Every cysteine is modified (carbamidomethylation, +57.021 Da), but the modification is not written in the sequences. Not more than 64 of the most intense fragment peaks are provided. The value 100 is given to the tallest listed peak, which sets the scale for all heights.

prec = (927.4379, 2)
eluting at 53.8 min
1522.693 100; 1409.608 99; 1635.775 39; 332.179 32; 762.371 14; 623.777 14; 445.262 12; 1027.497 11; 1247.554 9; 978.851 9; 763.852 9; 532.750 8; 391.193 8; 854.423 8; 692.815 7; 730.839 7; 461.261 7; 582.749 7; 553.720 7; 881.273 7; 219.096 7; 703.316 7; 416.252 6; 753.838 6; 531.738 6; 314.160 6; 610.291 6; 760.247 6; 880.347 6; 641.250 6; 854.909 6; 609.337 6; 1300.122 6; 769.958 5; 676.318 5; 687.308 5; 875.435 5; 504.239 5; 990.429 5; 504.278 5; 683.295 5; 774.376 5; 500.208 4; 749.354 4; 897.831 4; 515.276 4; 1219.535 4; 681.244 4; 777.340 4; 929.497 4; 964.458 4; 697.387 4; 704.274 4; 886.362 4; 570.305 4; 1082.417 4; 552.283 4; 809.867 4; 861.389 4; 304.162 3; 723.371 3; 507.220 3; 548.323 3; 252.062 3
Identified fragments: 219.096 -> y2 +AE; 332.179 -> y3 +L; 445.262 -> y4 +L; 304.162 -> b3 +VFG; 990.429 -> b10; 1409.608 -> b14; 1522.693 -> b15 +L; 1635.775 -> b16 +L; 391.193 -> internal NYL; 504.278 -> internal NYLL
Peptide candidates: {"VFGPGGMTQDAANYLLAE": "75%"}
Precursor neutral mass: 1852.861 Da

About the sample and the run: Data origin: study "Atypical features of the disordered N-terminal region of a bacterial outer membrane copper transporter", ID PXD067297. The sample originates from Caulobacter vibrioides NA1000. Recorded for this sample: strain: NA1000; medium: PYE. Protease: trypsin. Which instrument? timsTOF Pro.